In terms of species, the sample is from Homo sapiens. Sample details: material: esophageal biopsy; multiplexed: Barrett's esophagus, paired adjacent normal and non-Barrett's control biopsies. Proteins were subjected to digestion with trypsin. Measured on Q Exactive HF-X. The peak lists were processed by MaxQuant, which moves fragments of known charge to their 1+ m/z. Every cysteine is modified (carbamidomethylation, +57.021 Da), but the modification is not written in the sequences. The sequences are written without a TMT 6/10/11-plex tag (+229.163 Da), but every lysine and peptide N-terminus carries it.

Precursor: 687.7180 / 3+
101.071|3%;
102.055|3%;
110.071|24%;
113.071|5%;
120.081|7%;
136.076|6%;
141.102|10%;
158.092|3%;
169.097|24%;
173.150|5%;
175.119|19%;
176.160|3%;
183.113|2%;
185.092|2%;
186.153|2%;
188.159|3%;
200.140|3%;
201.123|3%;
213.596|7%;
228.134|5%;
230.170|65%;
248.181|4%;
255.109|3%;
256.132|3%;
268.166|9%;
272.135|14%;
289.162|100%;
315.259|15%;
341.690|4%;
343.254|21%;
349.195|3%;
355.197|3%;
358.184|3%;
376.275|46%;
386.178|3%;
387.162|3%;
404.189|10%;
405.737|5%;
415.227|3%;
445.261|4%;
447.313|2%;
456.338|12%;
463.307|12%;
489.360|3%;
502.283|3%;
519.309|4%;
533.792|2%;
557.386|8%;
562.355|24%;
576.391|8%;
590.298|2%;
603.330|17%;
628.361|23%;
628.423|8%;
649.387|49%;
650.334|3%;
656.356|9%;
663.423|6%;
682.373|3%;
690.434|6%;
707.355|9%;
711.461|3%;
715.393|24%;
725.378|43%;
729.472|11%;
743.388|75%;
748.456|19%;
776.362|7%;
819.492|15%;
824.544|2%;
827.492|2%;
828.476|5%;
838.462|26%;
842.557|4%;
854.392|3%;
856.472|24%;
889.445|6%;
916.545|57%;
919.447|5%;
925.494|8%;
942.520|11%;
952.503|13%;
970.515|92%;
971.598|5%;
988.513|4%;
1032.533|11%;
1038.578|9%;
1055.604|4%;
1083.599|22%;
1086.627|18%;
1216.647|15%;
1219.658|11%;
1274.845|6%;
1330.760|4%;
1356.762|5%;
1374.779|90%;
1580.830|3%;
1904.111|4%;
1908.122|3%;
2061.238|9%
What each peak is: {"376.28": "y(1)", "489.36": "y(2)", "576.39": "y(3)", "690.43": "y(4)", "827.49": "y(5)", "590.30": "b(4)", "776.36": "b(6)", "889.45": "b(7)", "988.51": "b(8)", "405.74": "y(5)-NH3²⁺", "1216.65": "b(10)-H2O", "110.07": "imm H", "120.08": "imm F", "230.17": "intact tag"}
Best candidate: TGSDADLVVFHNSLK [0.99]
Modifications: only the fixed ones
Chemical formula: C86[13C]8H151N21[15N]2O28
Precursor mass error: +0.7 ppm
Intensity explained: 15%
Protein: 2'-5'-oligoadenylate synthase 2 (OAS2, P29728)
Position in protein: 405-419
Order not fixed by the main ion series: T1-D4, A5-D6, V9-F10